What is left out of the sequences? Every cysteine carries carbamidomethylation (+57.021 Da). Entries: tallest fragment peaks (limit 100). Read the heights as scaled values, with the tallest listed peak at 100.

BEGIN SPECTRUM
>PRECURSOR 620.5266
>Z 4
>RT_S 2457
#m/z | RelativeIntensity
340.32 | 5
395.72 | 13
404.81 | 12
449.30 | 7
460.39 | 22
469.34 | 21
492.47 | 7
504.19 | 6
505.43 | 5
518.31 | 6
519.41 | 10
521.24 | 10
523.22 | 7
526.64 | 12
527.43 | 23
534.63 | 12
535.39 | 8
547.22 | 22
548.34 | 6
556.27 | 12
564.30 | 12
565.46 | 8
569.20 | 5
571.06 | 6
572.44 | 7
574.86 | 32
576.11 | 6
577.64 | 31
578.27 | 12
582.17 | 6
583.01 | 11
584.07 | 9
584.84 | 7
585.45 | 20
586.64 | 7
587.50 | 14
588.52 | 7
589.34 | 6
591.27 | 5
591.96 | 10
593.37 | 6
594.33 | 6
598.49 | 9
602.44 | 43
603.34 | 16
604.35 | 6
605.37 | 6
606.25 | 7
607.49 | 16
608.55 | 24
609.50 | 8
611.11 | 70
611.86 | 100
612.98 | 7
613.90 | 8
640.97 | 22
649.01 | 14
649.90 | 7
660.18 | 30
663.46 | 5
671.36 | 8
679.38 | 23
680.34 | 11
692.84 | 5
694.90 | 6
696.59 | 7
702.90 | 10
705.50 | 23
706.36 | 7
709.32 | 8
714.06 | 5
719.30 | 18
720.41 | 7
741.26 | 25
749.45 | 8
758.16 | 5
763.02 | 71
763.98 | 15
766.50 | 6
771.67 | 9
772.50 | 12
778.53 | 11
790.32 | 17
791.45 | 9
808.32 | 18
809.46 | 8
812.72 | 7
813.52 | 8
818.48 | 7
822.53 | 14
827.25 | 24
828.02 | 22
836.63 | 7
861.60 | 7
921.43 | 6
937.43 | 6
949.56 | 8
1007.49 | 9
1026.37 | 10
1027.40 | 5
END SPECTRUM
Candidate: EEDKPKVEDLDEDEEDDSKSK
Confidence: 0.99
Mods: none
Error: +0.1 ppm
Intensity explained: 21%
Precursor neutral mass: 2478.077 Da
Interpreted peaks: 449.30 y4, 547.22 y5-NH3, 548.34 y5-NH3 isotope, 564.30 y5, 591.27 y10 2+, 649.01 y11 2+, 679.38 y6, 680.34 y6 isotope, 705.50 y12 2+ or b12-H2O 2+, 709.32 b6-H2O, 763.02 y13 2+, 790.32 y7-H2O, 791.45 y7-H2O isotope, 808.32 y7, 809.46 y7 isotope, 827.25 y14 2+ or b14-H2O 2+

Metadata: The sample analysed here came from Magallana gigas. The sample: material: gill mitochondria; extract: phosphoprotein-enriched mitochondrial proteins. Proteins were proteolysed with trypsin. The fragmentation method was CID. Fragment masses are of low resolution, good to about 0.5 m/z.